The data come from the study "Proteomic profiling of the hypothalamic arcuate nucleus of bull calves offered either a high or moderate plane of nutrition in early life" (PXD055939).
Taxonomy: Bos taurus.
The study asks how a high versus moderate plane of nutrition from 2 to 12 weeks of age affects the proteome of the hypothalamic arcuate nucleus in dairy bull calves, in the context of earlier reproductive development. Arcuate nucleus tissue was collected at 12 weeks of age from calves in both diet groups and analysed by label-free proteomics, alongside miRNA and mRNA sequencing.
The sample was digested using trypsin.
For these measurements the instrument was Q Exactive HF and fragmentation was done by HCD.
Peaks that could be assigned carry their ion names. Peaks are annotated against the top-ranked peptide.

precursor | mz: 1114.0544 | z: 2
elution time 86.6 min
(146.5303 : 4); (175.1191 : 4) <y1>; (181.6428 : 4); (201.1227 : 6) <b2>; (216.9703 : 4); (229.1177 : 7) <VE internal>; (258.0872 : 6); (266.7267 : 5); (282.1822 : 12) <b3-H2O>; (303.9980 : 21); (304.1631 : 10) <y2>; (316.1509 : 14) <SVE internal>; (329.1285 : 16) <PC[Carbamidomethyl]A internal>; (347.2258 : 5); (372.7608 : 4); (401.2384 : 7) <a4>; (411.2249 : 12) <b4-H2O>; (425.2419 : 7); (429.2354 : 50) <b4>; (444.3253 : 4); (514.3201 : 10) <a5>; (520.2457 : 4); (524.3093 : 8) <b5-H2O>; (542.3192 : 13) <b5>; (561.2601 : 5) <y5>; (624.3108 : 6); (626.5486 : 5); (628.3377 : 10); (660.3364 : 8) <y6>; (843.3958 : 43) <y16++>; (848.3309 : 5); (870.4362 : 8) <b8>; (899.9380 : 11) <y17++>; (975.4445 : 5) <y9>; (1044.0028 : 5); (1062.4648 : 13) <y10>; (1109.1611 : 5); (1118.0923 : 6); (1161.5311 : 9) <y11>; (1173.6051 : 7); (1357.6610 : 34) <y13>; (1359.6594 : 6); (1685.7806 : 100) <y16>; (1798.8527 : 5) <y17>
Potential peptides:
1. LSVEIPC[Carbamidomethyl]APVVSEADVAADER [0.99]
Modifications: carbamidomethylation on C7
Monoisotopic mass: 2226.0838 Da
Precursor error: +4.7 ppm
Explained intensity: 77%
From protein: Microtubule-associated protein (MAP2, F1MEW3)
Protein's organism: Bos taurus
Measured neutral mass: 2226.094 Da